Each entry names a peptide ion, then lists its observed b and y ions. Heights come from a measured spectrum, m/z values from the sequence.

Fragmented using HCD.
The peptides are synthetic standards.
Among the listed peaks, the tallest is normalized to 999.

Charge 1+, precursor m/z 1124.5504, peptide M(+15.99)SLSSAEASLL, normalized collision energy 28
  [235.075, 333] = b2+
  [245.186, 23] = y2+
  [332.218, 34] = y3+
  [348.159, 655] = b3+
  [403.255, 46] = y4+
  [435.191, 448] = b4+
  [522.223, 149] = b5+
  [532.298, 69] = y5+
  [593.260, 379] = b6+
  [603.335, 92] = y6+
  [690.367, 69] = y7+
  [722.303, 804] = b7+
  [777.399, 69] = y8+
  [793.340, 999] = b8+
  [880.372, 586] = b9+
  [890.483, 34] = y9+
  [993.456, 310] = b10+

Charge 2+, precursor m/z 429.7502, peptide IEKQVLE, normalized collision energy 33
  [148.060, 999] = y1+
  [243.134, 300] = b2+
  [261.145, 380] = y2+
  [299.682, 40] = b5++
  [356.224, 350] = b6++
  [360.213, 10] = y3+
  [371.229, 190] = b3+
  [488.271, 50] = y4+
  [499.287, 559] = b4+
  [598.356, 559] = b5+
  [616.366, 390] = y5+
  [711.440, 30] = b6+
  [745.409, 260] = y6+

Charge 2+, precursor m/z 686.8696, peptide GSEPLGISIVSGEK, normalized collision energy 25
  [145.061, 20] = b2+
  [274.103, 30] = b3+
  [333.177, 20] = y3+
  [371.156, 20] = b4+
  [420.209, 50] = y4+
  [484.240, 50] = b5+
  [519.277, 40] = y5+
  [541.262, 30] = b6+
  [550.322, 999] = y11++
  [614.843, 40] = y12++
  [632.361, 30] = y6+
  [654.346, 70] = b7+
  [719.393, 220] = y7+
  [832.477, 50] = y8+
  [889.499, 190] = y9+
  [1002.583, 40] = y10+
  [1099.636, 190] = y11+

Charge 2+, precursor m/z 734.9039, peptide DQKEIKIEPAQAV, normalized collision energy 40
  [118.086, 559] = y1+
  [189.123, 390] = y2+
  [244.093, 579] = b2+
  [317.182, 100] = y3+
  [372.188, 250] = b3+
  [485.272, 350] = y5+
  [492.772, 50] = b8++
  [501.230, 999] = b4+
  [613.361, 150] = y11++
  [614.314, 390] = y6+
  [855.493, 190] = y8+
  [984.536, 160] = b8+
  [1152.626, 40] = b10+

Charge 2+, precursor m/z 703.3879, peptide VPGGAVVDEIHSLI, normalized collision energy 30
  [132.102, 30] = y1+
  [197.128, 150] = b2+
  [245.186, 30] = y2+
  [254.150, 40] = b3+
  [311.171, 40] = b4+
  [332.218, 20] = y3+
  [382.208, 370] = b5+
  [469.277, 230] = y4+
  [481.277, 240] = b6+
  [537.783, 300] = b11++
  [580.345, 40] = b7+
  [581.299, 490] = b12++
  [582.361, 60] = y5+
  [637.841, 150] = b13++
  [653.854, 999] = y13++
  [711.404, 50] = y6+
  [824.415, 70] = b9+
  [826.430, 120] = y7+
  [925.499, 200] = y8+
  [937.499, 140] = b10+
  [1024.567, 120] = y9+
  [1074.558, 40] = b11+
  [1095.604, 40] = y10+
  [1152.626, 50] = y11+
  [1209.647, 220] = y12+
  [1306.700, 40] = y13+

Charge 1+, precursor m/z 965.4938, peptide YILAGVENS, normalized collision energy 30
  [220.093, 300] = y2+
  [277.155, 999] = b2+
  [349.135, 270] = y3+
  [390.239, 549] = b3+
  [461.276, 180] = b4+
  [518.297, 320] = b5+
  [576.262, 230] = y6+
  [617.366, 210] = b6+

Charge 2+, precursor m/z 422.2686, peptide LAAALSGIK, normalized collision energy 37
  [147.113, 490] = y1+
  [185.128, 999] = b2+
  [256.166, 280] = b3+
  [260.197, 240] = y2+
  [317.218, 500] = y3+
  [327.203, 80] = b4+
  [404.250, 929] = y4+
  [517.334, 410] = y5+
  [584.340, 30] = b7+
  [588.372, 440] = y6+
  [659.409, 829] = y7+
  [730.446, 509] = y8+

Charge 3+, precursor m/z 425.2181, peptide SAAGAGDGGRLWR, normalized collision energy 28
  [159.076, 210] = b2+
  [175.119, 30] = y1+
  [230.114, 30] = b3+
  [372.717, 200] = y6++
  [458.741, 90] = y8++
  [494.260, 110] = y9++
  [522.770, 539] = y10++
  [558.289, 999] = y11++
  [593.807, 50] = y12++

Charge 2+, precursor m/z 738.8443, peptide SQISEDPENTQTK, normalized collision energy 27
  [147.113, 20] = y1+
  [216.098, 999] = b2+
  [248.160, 40] = y2+
  [329.182, 280] = b3+
  [376.219, 20] = y3+
  [416.214, 70] = b4+
  [477.267, 50] = y4+
  [545.257, 30] = b5+
  [574.757, 10] = y10++
  [591.310, 50] = y5+
  [631.299, 100] = y11++
  [660.284, 80] = b6+
  [720.352, 10] = y6+
  [817.405, 599] = y7+
  [932.432, 280] = y8+
  [1061.475, 170] = y9+
  [1148.507, 629] = y10+
  [1261.591, 310] = y11+

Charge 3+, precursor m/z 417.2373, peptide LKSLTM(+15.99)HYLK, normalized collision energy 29
  [147.113, 869] = y1+
  [242.186, 350] = b2+
  [260.197, 410] = y2+
  [280.663, 100] = y4++
  [329.218, 50] = b3+
  [404.705, 440] = y6++
  [414.226, 170] = b7++
  [423.260, 400] = y3+
  [461.247, 240] = y7++
  [495.758, 470] = b8++
  [504.763, 929] = y8++
  [560.319, 659] = y4+
  [568.810, 789] = y9++
  [707.354, 240] = y5+
  [808.402, 999] = y6+
  [827.444, 30] = b7+
  [921.486, 60] = y7+
  [990.508, 150] = b8+
  [1008.518, 280] = y8+

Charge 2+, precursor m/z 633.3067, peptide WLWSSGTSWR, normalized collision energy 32
  [175.119, 80] = y1+
  [300.171, 290] = b2+
  [361.198, 20] = y2+
  [448.230, 30] = y3+
  [486.250, 30] = b3+
  [549.278, 30] = y4+
  [573.282, 20] = b4+
  [606.299, 140] = y5+
  [693.331, 260] = y6+
  [780.363, 569] = y7+
  [966.443, 999] = y8+
  [1079.527, 140] = y9+

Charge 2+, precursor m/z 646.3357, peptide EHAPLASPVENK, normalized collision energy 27
  [147.113, 63] = y1+
  [261.156, 84] = y2+
  [267.109, 568] = b2+
  [338.146, 778] = b3+
  [390.198, 32] = y3+
  [402.206, 21] = b8++
  [477.766, 42] = y9++
  [513.285, 42] = y10++
  [548.283, 21] = b5+
  [581.814, 95] = y11++
  [586.320, 126] = y5+
  [619.320, 32] = b6+
  [673.352, 137] = y6+
  [706.352, 53] = b7+
  [744.389, 95] = y7+
  [857.473, 32] = y8+
  [902.473, 21] = b9+
  [954.525, 999] = y9+
  [1025.563, 400] = y10+
  [1031.516, 32] = b10+
  [1145.559, 11] = b11+

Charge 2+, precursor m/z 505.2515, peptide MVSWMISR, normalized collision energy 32
  [175.119, 50] = y1+
  [231.116, 170] = b2+
  [262.151, 50] = y2+
  [318.148, 50] = b3+
  [375.235, 80] = y3+
  [506.276, 250] = y4+
  [692.355, 170] = y5+
  [779.387, 999] = y6+
  [878.455, 130] = y7+